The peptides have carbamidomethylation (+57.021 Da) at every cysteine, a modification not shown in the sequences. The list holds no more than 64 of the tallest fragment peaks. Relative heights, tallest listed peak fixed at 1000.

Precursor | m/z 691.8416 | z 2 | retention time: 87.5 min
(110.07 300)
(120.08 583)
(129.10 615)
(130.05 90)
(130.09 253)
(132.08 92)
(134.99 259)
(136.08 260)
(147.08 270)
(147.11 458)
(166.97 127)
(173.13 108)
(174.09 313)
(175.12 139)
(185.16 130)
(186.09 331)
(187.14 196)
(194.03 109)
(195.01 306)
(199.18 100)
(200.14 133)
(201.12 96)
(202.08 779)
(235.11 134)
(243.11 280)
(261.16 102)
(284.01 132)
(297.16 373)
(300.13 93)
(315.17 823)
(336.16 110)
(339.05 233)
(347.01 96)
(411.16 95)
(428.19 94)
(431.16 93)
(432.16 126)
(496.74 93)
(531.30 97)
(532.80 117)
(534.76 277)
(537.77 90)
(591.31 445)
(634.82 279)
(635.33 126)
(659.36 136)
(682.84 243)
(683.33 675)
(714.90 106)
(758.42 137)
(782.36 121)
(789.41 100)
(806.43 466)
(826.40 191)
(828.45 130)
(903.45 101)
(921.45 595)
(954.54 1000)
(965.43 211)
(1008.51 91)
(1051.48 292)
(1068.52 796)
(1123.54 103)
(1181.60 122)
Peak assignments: 120.08 (imm F), 129.10 (y1-H2O), 130.09 (y1-NH3), 147.11 (y1), 173.13 (internal SL-CO), 174.09 (a2), 201.12 (internal SL), 202.08 (b2), 261.16 (y2), 297.16 (b3-H2O), 315.17 (b3), 531.30 (y4), 534.76 (y8 2+), 591.31 (y9 2+), 634.82 (y10 2+), 659.36 (y5), 682.84 (prec-H2O 2+), 683.33 (prec-NH3 2+), 789.41 (y6-NH3), 806.43 (y6), 903.45 (y7-H2O), 921.45 (y7), 1051.48 (y8-NH3), 1068.52 (y8), 1181.60 (y9)
Potential peptides:
- NSLFDFQRNNK [strong, 90%]
Modified residues: none
Theoretical neutral mass: 1381.6739 Da
Error: -3.8 ppm
Cleavages seen: 9 of 10
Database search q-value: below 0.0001
From protein: Fibrinogen alpha chain (Fga, E9PV24)
Protein positions: 91-101
Organism: Mus musculus
Order taken from the database: R8-N9

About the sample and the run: Sample species: Mus musculus. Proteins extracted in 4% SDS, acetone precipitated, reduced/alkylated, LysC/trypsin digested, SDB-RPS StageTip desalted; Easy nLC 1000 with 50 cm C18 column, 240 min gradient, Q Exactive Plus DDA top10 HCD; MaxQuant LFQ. The proteins were cleaved with trypsin. MS/MS fragmentation: HCD.